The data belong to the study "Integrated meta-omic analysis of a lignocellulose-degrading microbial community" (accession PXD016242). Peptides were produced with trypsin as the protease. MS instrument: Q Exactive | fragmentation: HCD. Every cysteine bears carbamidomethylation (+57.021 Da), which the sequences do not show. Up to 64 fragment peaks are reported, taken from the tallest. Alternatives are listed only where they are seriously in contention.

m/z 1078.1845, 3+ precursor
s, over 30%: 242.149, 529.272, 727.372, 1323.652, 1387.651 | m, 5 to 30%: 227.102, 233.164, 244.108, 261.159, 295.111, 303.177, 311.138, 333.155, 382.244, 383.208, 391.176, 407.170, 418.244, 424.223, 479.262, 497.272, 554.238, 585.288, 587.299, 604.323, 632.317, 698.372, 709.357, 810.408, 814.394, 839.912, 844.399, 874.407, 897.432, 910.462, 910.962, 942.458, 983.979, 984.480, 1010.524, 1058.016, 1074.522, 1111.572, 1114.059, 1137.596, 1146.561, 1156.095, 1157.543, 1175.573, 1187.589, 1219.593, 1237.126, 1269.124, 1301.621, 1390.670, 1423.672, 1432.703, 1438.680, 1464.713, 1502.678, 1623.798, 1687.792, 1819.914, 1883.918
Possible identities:
- GALFGWYFLFM[+15.9949]PVGKDPDTSLM[+15.9949]PTPEQR, very high
Chemical formula: C150H218N34O42S2 | Precursor mass error: -2.9 ppm | Explained intensity: 70% | Bonds covered: 14 of 27 | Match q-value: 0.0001 | Protein: Fe-S oxidoreductase (COPRO5265_1239, B5Y9U8) | Position in protein: 270-297 | Species: Coprothermobacter proteolyticus | Measured neutral mass: 3231.532 Da | Order not shown by the fragments: G1-L3, F4-W6, L9-M11, P12-V13, G14-K15, P17-D18, S20-L21, P23-T24, P25-E26, Q27-R28
Identified fragments: PE internal (227.102), LF-CO internal (233.164), b3 (242.149), GW internal (244.108), LF internal (261.159), FM[+15.9949] internal (295.111), y2 (303.177), YF internal (311.138), PVGK internal (382.244), FGW internal (391.176), GWY internal (407.170), YFL internal (424.223), PVGKD internal (497.272), y4 (529.272), FGWY internal (554.238), a6 (604.323), b6 (632.317), y6-H2O (709.357), y6 (727.372), y7-CH4SO (810.408), y15 2+ (844.399), y7 (874.407), b8 (942.458), y9-CH4SO (1010.524), y9 (1074.522), y10-CH4SO (1111.572), y10 (1175.573), y21-CH4SO 2+ (1187.589), y21 2+ (1219.593), y12-CH4SO (1323.652), y12 (1387.651), y13-CH4SO (1438.680), y13 (1502.678), y15-CH4SO (1623.798), y15 (1687.792), y17-CH4SO (1819.914), y17 (1883.918)